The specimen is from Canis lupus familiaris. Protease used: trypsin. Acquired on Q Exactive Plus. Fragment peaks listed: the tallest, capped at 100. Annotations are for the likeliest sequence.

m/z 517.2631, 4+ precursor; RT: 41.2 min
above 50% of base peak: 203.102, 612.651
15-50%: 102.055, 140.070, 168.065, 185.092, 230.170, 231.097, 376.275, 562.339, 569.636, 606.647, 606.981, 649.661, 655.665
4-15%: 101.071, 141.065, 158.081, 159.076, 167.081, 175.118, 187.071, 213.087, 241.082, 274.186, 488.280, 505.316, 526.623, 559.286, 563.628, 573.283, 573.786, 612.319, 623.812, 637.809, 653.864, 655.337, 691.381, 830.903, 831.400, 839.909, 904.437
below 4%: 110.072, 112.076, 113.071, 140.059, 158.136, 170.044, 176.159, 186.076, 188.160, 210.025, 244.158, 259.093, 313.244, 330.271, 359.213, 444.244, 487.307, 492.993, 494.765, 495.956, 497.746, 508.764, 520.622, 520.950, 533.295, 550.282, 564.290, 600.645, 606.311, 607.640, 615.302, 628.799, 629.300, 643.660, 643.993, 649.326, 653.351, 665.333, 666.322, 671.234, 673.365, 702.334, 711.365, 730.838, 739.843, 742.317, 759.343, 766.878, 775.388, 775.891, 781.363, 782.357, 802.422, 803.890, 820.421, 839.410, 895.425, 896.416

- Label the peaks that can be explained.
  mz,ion
102.055,imm. E
159.076,int(EG-CO)
187.071,int(EG)
203.102,a2
213.087,b2-H2O
230.170,tag ion
231.097,b2
241.082,int(EE-H2O)
244.158,y2-H2O^2
259.093,int(EE)
376.275,y1
487.307,y2-H2O
488.280,y8^3
505.316,y2
526.623,y9^3
550.282,b7-H2O^2
559.286,b7^2
562.339,y3
569.636,y10^3
612.651,y11^3
623.812,b8^2
653.864,y7^2
655.665,y12^3
673.365,y4-H2O
691.381,y4
781.363,b11^2
820.421,y5

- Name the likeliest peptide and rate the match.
    TEEEDRK[TMT6plex]EEEGEK[TMT6plex] - 0.99

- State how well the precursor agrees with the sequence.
  The calculated value is m/z 517.2627, and the resulting error is +0.8 ppm.

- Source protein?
  Secretogranin-1 (SHLD1, A0A8C0QEE4), residues 282 to 294; number of other genes with the same peptide: 1.

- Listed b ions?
  b2, b7, b8 and b11.